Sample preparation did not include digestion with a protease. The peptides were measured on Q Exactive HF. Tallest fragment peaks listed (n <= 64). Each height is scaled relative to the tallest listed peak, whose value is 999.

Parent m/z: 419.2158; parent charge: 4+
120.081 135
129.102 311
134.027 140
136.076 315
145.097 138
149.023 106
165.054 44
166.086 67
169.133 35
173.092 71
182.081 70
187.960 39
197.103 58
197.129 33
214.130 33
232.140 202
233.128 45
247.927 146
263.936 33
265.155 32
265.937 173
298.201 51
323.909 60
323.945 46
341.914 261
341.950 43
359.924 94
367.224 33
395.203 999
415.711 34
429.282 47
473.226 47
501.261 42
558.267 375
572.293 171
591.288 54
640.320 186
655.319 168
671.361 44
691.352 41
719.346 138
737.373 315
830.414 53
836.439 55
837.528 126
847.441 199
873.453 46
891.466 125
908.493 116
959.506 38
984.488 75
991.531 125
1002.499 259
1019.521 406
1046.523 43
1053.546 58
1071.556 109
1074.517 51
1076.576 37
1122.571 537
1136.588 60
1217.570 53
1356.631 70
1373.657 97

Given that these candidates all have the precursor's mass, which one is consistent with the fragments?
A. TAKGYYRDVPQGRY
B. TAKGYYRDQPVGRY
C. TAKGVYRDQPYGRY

Pick C, TAKGVYRDQPYGRY. The counts of b and y ions that match are 6 for A, 6 for B and 11 for C.

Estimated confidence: 0.99
Marked peaks:
395.203 y3+
1019.521 b9+
558.267 y4+
136.076 Y immonium
1002.499 b9-NH3+
640.320 b11++
655.319 y5+
145.097 a2+
891.466 b8+
991.531 a9+
1373.657 y11+
173.092 b2+
182.081 y1+
1356.631 y11-NH3+
1217.570 y9+
873.453 b8-H2O+
501.261 y12+++
214.130 internal GR